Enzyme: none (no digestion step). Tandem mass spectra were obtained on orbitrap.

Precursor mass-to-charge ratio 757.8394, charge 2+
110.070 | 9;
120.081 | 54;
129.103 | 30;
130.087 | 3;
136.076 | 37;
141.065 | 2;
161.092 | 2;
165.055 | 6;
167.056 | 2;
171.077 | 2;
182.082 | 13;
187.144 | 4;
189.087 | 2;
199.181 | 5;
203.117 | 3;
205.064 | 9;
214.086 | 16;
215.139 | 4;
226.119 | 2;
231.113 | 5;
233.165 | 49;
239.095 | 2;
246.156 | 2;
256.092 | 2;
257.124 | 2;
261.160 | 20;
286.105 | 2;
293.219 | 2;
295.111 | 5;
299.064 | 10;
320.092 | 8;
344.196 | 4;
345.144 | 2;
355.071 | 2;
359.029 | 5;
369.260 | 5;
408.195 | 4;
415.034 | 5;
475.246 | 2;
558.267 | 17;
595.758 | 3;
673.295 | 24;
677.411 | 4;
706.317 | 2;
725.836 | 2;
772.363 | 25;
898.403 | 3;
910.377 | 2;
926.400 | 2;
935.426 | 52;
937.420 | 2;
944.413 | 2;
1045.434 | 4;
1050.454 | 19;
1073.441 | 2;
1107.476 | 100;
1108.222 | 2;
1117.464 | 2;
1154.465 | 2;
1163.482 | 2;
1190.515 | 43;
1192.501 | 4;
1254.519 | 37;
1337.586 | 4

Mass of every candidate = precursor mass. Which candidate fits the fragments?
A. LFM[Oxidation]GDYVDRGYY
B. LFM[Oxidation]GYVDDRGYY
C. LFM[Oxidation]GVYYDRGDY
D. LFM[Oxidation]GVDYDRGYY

A - LFM[Oxidation]GDYVDRGYY. Per candidate, the matched b and y ions number 11 for A, 9 for B, 6 for C and 9 for D.

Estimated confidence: firm, 99%
Assignments:
F immonium 120.081
Y immonium 136.076
y1 182.082
int M[Oxidation]G 205.064
a2 233.165
b2 261.160
int FM[Oxidation] 295.111
int M[Oxidation]GD 320.092
b3-CH4SO 344.196
y2 345.144
b3 408.195
y4 558.267
y5 673.295
parent-CH4SO++ 725.836
y6 772.363
y7 935.426
y8 1050.454
y9 1107.476
y10-CH4SO 1190.515
y10 1254.519
y11-CH4SO 1337.586